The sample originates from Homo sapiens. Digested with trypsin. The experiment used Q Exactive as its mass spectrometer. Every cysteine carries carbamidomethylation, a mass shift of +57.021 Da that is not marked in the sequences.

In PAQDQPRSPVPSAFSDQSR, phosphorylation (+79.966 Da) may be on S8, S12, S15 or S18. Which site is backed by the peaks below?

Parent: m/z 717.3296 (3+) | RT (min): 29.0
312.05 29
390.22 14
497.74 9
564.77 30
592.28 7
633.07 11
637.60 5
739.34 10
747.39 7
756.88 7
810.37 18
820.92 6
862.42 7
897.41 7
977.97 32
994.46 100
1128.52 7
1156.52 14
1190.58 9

Judged by y9++ at 497.74, y9 at 994.46 and b10 at 1156.52, the fit is to S8 and not to S12. When tested against y7 at 810.37, y9 at 994.46 and b10 at 1156.52, the placement at S8 holds and the placement at S15 does not. It is S8, and not S18, that fits y3 at 390.22, y7 at 810.37 and y9 at 994.46. Assigned site S8: PAQDQPRS(+79.97)PVPSAFSDQSR.

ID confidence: 0.99
Fragment annotation:
y3: 390.22
y5: 592.28
y6: 739.34
y7: 810.37
y8: 897.41
y9: 994.46
y9++: 497.74
y11: 1190.58
b10: 1156.52
y14-H3PO4++: 756.88
y15-H3PO4++: 820.92
y18-H3PO4++: 977.97
b8-H3PO4: 862.42
a10: 1128.52